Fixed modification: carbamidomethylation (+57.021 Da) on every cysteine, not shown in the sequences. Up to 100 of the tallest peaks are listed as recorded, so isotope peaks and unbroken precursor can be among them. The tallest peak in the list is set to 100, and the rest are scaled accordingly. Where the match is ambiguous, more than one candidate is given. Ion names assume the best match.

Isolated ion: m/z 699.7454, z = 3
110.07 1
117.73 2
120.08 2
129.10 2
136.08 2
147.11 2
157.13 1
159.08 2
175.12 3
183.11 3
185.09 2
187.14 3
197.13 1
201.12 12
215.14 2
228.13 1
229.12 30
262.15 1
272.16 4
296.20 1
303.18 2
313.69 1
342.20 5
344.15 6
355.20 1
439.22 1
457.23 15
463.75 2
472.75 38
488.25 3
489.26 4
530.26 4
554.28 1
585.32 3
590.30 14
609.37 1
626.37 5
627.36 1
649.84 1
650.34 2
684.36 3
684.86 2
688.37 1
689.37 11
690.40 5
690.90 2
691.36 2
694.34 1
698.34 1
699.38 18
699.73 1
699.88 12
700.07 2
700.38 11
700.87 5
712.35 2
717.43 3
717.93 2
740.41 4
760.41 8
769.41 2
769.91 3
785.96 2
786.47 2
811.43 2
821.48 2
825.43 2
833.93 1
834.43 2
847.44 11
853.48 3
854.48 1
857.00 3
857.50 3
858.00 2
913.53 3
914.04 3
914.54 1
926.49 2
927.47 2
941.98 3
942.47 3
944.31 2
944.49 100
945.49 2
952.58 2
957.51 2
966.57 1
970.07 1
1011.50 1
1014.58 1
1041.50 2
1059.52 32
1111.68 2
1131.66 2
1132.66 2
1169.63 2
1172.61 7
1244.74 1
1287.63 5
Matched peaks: 175.12: y1, 626.37: y5, 313.69: y5^2+, 740.41: y6, 853.48: y7, 966.57: y8, 717.43: y13^2+, 785.96: y14^2+, 821.48: y15^2+, 857.00: y16^2+, 970.07: y18^2+, 159.08: b2, 272.16: b3, 1131.66: b12, 1244.74: b13, 913.53: b18^2+, 1014.58: b11-18, 110.07: Imm-H, 717.93: y13^2+ isotope, 854.48: y7 isotope, 857.50: y16^2+ isotope, 858.00: y16^2+ 2nd isotope, 914.04: b18^2+ isotope, 914.54: b18^2+ 2nd isotope, 1132.66: b12 isotope
Putative IDs:
1. SALLAAHPGLTVILNPEKPR - probable
Modifications: none
Elemental formula: C95H161N27O26
Calculated mass: 2096.2106 Da
Mass error: +1.8 ppm
Matched intensity: 11%
Bonds covered: 12 of 19
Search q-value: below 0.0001
Protein match: Selenoprotein H (A0A8D3BBS4)
Position in protein: 30-49
Organism: Scophthalmus maximus
Measured neutral mass: 2096.214 Da
Residues whose order the peaks leave open: S1-A2, P8-V12, P16-K18

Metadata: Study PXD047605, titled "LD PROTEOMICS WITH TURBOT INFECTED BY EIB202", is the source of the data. Sample organism: Scophthalmus maximus. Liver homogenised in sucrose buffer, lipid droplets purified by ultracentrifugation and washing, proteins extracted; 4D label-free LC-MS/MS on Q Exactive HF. Digested with trypsin. Data were collected with HCD fragmentation on Q Exactive HF.